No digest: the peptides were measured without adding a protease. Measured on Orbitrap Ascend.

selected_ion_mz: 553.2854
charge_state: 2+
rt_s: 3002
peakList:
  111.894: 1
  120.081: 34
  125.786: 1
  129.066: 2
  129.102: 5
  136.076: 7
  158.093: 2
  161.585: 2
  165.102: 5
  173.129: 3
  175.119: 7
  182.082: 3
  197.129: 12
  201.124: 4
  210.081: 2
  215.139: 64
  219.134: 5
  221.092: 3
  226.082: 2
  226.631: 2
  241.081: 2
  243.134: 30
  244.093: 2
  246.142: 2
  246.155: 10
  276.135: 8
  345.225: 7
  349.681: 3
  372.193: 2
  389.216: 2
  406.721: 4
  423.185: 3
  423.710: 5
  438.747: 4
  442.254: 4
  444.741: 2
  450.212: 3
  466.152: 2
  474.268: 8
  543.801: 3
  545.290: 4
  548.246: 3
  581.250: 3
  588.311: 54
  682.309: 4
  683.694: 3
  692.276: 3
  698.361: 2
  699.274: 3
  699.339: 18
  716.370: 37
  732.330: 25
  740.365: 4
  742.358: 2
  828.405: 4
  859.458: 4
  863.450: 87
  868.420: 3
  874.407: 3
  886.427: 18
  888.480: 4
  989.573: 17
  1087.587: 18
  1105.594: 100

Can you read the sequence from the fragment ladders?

The precursor has m/z 553.2854 and charge 2+, which gives a neutral mass of 1104.556 Da.

Series: y; read from: C-terminus; start: water plus a proton (19.018):
y1 175.119: +156.101 = R
y2 246.155: +71.036 = A
y3 345.225: +99.070 = V
y4 474.268: +129.043 = E
y5 588.311: +114.043 = N
y6 716.370: +128.059 = Q
Last y ion to whole peptide (MH+): 389.19 = a gap (residues unknown)

From these steps alone: <389.19>QNEVAR.

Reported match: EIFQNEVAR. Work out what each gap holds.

389.19 Da is EIF, whose residues add up to 389.195.
Its calculated mass is 1104.556 Da, and the precursor gives 1104.556.

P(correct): 99%
Ion assignments: 120.081 -> immonium F, 158.093 -> y1-NH3, 175.119 -> y1, 215.139 -> a2, 226.082 -> internal NE-H2O, 243.134 -> b2, 244.093 -> internal NE, 246.155 -> y2, 276.135 -> internal FQ, 345.225 -> y3, 349.681 -> y6-H2O^2, 372.193 -> b3-H2O, 389.216 -> internal IFQ, 423.710 -> y7-NH3^2, 474.268 -> y4, 588.311 -> y5, 698.361 -> y6-H2O, 699.339 -> y6-NH3, 716.370 -> y6